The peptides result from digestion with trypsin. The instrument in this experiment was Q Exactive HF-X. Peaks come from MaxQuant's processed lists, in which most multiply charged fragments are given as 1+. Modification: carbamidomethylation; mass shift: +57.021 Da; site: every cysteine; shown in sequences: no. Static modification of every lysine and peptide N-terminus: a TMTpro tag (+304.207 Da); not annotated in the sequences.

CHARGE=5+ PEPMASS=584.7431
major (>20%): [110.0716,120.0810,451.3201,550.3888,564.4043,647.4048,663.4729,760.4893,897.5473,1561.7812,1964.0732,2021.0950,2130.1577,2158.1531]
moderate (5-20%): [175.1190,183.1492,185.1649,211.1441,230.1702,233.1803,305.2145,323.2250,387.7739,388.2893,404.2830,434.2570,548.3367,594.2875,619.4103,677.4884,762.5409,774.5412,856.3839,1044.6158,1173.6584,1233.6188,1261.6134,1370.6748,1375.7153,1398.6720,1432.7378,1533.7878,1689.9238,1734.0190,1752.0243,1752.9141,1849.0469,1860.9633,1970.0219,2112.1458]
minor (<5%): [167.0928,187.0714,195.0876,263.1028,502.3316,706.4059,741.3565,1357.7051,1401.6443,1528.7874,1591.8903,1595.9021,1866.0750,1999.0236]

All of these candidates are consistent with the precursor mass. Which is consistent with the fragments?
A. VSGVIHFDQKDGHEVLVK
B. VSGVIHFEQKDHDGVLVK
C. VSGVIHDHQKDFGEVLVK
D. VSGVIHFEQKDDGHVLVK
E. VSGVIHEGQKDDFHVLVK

Result: D, VSGVIHFEQKDDGHVLVK.

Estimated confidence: 99%
Peak assignments:
451.3201	y1
550.3888	y2
663.4729	y3
762.5409	y4
404.2830	b1
548.3367	b3
647.4048	b4
760.4893	b5
897.5473	b6
1044.6158	b7
1173.6584	b8
1734.0190	b10
1849.0469	b11
1964.0732	b12
2021.0950	b13
2158.1531	b14
619.4103	a4
2130.1577	a14
167.0928	internal-GH-CO
195.0876	internal-GH
110.0716	Imm-H
120.0810	Imm-F
305.2145	tag ion